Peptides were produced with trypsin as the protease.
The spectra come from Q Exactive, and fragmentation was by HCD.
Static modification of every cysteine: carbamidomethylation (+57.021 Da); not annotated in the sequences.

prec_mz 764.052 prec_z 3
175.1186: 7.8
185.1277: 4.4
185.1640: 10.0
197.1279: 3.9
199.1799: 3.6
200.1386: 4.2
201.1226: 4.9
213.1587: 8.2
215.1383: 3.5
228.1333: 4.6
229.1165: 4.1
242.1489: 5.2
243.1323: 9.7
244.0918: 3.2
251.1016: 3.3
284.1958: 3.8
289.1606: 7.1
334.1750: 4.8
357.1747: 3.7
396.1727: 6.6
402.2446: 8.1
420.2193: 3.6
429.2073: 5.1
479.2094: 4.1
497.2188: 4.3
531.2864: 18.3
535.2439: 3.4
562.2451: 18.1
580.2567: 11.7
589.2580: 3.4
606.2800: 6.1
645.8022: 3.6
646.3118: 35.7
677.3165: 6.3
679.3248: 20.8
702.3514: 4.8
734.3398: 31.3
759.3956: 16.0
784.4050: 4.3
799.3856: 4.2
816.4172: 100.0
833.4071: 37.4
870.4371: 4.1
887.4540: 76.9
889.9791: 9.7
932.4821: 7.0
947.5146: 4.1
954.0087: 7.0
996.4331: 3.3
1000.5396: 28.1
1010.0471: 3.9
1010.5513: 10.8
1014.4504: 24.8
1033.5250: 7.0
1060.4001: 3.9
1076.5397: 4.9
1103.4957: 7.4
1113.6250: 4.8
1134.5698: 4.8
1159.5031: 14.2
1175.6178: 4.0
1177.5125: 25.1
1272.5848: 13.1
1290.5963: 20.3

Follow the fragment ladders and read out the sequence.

Precursor: m/z 764.052; charge: 3+; neutral mass: 2289.134 Da.

y series | from C-terminus | start H2O + H+ (19.018):
y1 175.1186: +156.1008 = R
y2 289.1606: +114.0420 = N
y3 402.2446: +113.0840 = L/I
y4 531.2864: +129.0418 = E
y5 646.3118: +115.0254 = D
y6 759.3956: +113.0838 = L/I
y7 816.4172: +57.0216 = G
y8 887.4540: +71.0368 = A
y9 1000.5396: +113.0856 = L/I
y10 1113.6250: +113.0854 = L/I
Difference between MH+ and the last y ion: 1176.52 = an unassigned stretch

b series read N-terminus first; origin at a proton (1.007):
b2 213.1587: +212.1514 = a gap (could be L/I + V, in either order)
b3 284.1958: +71.0371 = A
b 784.4050: +500.2092 = an unassigned stretch
b 1014.4504: +230.0454 = tentatively D + D
b 1177.5125: +163.0621 = Y
b 1290.5963: +113.0838 = L/I

Reading, N- to C-terminus: [gap 212.1514]A[gap 500.2092][gap 230.0454]YLLAGLDELNR (unresolved stretches are given as masses). Leu and Ile weigh the same, so both are written L.

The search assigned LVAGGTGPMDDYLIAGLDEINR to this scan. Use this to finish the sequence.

212.1514: LV, 212.152 by calculation
500.2092: GGTGPM, 500.205 by calculation
230.0454: DD, 230.054 by calculation
Calculated mass 2289.131 Da; observed 2289.134 Da.

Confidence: 0.99
Assigned peaks:
- y_1, 175.1186
- internal IA, 185.1277
- a_2, 185.1640
- internal IN-CO, 200.1386
- internal LD-CO, 201.1226
- b_2, 213.1587
- internal EI-CO, 215.1383
- internal IN, 228.1333
- internal LD, 229.1165
- internal IAG, 242.1489
- internal EI, 243.1323
- b_3, 284.1958
- y_2, 289.1606
- internal EIN, 357.1747
- y_3, 402.2446
- y_4, 531.2864
- y_5, 646.3118
- y_6, 759.3956
- b_9, 784.4050
- y_7-NH3, 799.3856
- y_7, 816.4172
- y_8, 887.4540
- b_11-H2O, 996.4331
- y_9, 1000.5396
- b_11, 1014.4504
- y_10, 1113.6250
- b_12-H2O, 1159.5031
- b_12, 1177.5125
- b_13-H2O, 1272.5848
- b_13, 1290.5963